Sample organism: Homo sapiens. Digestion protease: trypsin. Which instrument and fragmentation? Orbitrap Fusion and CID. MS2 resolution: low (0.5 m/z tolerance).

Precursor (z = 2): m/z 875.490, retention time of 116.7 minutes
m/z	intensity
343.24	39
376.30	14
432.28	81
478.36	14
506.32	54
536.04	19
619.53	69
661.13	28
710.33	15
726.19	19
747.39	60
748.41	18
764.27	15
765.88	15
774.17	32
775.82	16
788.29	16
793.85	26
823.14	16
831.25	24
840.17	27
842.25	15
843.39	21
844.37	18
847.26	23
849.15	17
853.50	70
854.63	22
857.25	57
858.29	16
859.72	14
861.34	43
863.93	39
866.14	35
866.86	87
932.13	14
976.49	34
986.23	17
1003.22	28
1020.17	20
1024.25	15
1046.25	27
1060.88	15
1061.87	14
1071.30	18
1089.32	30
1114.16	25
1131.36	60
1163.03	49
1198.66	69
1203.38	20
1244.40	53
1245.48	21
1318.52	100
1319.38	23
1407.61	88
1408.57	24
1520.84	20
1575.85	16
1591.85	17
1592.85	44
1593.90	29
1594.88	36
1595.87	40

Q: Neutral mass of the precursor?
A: Mass (neutral) 1748.965 Da, computed as (m/z − 1.00728) × 2.

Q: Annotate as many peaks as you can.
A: 1318.52 -> b9, 1407.61 -> y12, 432.28 -> y4, 619.53 -> b3, 1131.36 -> y10, 747.39 -> b4, 506.32 -> b2, 1244.40 -> y11, 343.24 -> b1, 866.14 -> parent-H2O^2+, 976.49 -> b6, 774.17 -> y7, 661.13 -> y6, 1003.22 -> y9, 1408.57 -> y12 13C, 1319.38 -> b9 13C, 1245.48 -> y11 13C, 748.41 -> b4 13C, 1575.85 -> b12, 478.36 -> a2

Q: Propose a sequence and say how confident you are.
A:
1) [TMT6plex]-LYLQQTLNDTVGR [99%]